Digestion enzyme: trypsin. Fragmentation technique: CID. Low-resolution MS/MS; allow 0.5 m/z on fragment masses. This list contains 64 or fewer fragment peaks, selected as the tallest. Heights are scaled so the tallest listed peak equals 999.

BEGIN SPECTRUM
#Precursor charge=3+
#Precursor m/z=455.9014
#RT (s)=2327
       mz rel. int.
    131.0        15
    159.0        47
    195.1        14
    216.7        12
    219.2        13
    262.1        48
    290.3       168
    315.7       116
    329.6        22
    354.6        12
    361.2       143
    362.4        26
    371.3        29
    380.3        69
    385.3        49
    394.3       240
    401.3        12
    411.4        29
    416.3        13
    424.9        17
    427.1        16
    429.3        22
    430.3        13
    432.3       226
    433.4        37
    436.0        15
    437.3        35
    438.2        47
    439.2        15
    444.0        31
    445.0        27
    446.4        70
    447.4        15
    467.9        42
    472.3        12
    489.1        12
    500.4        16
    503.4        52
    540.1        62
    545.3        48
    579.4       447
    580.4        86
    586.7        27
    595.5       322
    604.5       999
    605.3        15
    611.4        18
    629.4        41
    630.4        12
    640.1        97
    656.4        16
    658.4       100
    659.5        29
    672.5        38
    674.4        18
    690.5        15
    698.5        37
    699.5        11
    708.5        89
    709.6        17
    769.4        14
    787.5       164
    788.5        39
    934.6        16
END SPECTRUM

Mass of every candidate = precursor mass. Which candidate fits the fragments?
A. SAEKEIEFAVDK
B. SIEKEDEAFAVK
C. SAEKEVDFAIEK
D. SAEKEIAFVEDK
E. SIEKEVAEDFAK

Choose A, SAEKEIEFAVDK. For the b and y ions, the match counts are 22 for A, 3 for B, 11 for C, 12 for D and 2 for E.

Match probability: 99%
Assignments:
- 604.5: y10(2+)
- 579.4: y5
- 595.5: y10-18(2+)
- 394.3: b7(2+)
- 432.3: y4
- 290.3: y5(2+)
- 787.5: b7
- 361.2: y3
- 658.4: b6
- 640.1: y11(2+)
- 708.5: y6
- 580.4: y5+i
- 540.1: y9(2+)
- 503.4: b9(2+)
- 385.3: b7-18(2+)
- 545.3: b5
- 262.1: y2
- 159.0: b2
- 467.9: b8(2+)
- 788.5: b7+i
- 433.4: y4+i
- 411.4: y7(2+)
- 659.5: b6+i
- 362.4: y3+i
- 709.6: y6+i